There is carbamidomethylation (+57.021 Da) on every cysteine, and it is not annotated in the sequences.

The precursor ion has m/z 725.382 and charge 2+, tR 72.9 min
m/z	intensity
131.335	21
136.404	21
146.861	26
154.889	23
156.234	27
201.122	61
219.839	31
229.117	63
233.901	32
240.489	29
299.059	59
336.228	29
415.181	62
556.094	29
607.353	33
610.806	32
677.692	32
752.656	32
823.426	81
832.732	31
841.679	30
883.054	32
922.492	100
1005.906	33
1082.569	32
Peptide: DLADIVTDLGYVR (high)
Theoretical neutral mass: 1448.7511 Da
Intensity explained: 41%
Taxon: Mycolicibacterium smegmatis
Measured neutral mass: 1448.749 Da
Peak labels:
a2 201.12
b2 229.12
b4 415.18
y5 607.35
y7 823.43
y8 922.49

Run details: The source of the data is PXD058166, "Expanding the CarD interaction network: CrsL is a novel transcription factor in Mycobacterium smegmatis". The material is from Mycolicibacterium smegmatis. Sample conditions: material: cells; genotype: wild type (untagged); time: stationary phase (24 h); medium: Middlebrook 7H9 with 0.2% glycerol and 0.05% Tween 80; extract: anti-FLAG immunoprecipitation eluate. Proteolysis was carried out with trypsin. Instrument: Orbitrap Fusion Lumos, HCD.